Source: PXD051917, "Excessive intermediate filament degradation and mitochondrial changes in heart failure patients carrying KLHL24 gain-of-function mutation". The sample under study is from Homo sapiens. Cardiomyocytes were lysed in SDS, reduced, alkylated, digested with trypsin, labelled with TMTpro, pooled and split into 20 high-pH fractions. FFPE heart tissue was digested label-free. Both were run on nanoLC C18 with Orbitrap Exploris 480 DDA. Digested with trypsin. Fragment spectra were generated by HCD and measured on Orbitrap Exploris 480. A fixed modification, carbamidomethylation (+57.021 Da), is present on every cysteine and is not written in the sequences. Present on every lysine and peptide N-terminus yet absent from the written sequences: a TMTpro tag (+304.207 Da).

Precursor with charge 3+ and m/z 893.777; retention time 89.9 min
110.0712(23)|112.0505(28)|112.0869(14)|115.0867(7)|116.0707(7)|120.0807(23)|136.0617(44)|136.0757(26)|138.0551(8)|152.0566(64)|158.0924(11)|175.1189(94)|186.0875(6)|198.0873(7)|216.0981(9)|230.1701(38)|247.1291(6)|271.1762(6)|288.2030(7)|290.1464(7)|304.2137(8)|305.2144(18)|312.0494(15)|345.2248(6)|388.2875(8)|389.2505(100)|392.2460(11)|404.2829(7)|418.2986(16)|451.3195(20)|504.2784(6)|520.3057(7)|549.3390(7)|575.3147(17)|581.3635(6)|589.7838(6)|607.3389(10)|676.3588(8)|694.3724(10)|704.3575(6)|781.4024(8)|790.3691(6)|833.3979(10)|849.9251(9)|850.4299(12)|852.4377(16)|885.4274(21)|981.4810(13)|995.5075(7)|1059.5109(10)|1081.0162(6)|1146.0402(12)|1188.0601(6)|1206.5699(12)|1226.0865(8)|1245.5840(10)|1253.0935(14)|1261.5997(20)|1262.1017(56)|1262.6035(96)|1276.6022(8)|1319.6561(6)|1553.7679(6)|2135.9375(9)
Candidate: SQSSSAEQSFLFSREEADTLR [99%]
Modifications: only the fixed ones | Calculated monoisotopic mass: 2678.3108 Da | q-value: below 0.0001 | From protein: Mitotic spindle assembly checkpoint protein MAD1 (MAD1L1, Q9Y6D9) | Residues: 482-502
Peak labels:
389.2505	y3
175.1189	y1
120.0807	immonium F
305.2144	tag ion
575.3147	y5
852.4377	b6
112.0869	immonium R-NH3
981.4810	b7
1206.5699	y10-NH3
1146.0402	b18++
850.4299	y14++ 13C
158.0924	y1-NH3
392.2460	b1
694.3724	b4
833.3979	y7
607.3389	b3
1059.5109	y9-NH3
849.9251	y14++
781.4024	b5
676.3588	b4-H2O
520.3057	b2
288.2030	y2
504.2784	y4
1319.6561	y11-NH3
704.3575	y6
1188.0601	b19-NH3++
271.1762	y2-NH3
1553.7679	y13-NH3